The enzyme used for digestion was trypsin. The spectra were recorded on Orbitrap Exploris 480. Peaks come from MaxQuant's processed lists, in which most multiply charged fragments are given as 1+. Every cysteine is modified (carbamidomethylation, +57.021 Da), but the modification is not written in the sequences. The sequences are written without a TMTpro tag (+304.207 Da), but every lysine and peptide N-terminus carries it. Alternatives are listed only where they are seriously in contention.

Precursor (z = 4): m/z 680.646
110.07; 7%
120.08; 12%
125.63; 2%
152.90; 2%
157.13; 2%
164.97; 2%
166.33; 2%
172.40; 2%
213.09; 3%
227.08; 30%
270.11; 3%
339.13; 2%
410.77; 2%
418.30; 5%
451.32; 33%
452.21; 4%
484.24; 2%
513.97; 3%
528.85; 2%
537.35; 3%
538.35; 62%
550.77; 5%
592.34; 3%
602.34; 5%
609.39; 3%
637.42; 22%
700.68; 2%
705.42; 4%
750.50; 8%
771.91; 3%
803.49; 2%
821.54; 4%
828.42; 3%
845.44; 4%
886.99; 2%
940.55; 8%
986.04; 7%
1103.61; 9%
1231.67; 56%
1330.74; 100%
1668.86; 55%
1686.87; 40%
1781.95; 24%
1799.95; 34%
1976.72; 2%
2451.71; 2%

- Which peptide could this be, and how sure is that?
  LNTVAHYQVPDGSLVALVSK
Probability correct: 0.99

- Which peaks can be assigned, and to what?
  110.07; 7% immonium H
120.08; 12% ?
125.63; 2% ?
152.90; 2% ?
157.13; 2% ?
164.97; 2% ?
166.33; 2% ?
172.40; 2% ?
213.09; 3% internal-PD
227.08; 30% ?
270.11; 3% internal-PDG
339.13; 2% ?
410.77; 2% ?
418.30; 5% b1
451.32; 33% y1
452.21; 4% ?
484.24; 2% ?
513.97; 3% ?
528.85; 2% ?
537.35; 3% ?
538.35; 62% y2
550.77; 5% ?
592.34; 3% ?
602.34; 5% ?
609.39; 3% ?
637.42; 22% y3
700.68; 2% ?
705.42; 4% ?
750.50; 8% y4
771.91; 3% b11^2+
803.49; 2% b5
821.54; 4% y5
828.42; 3% ?
845.44; 4% ?
886.99; 2% ?
940.55; 8% b6
986.04; 7% y16-NH3^2+
1103.61; 9% b7
1231.67; 56% b8
1330.74; 100% b9
1668.86; 55% b13-H2O
1686.87; 40% b13
1781.95; 24% b14-H2O
1799.95; 34% b14
1976.72; 2% ?
2451.71; 2% ?

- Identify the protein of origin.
  Plexin-A4 (Plxna4, D3ZES7), residues 1580 to 1599 (not unique: other genes encoding it, 1).

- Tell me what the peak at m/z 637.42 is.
  At m/z 637.42 the ion is y3, which denotes the last 3 residues (VSK), charge 1+.

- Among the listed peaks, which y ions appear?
  y1, y2, y3, y4 and y5.

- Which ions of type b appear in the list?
  b1, b5, b6, b7, b8, b9, b11, b13 and b14.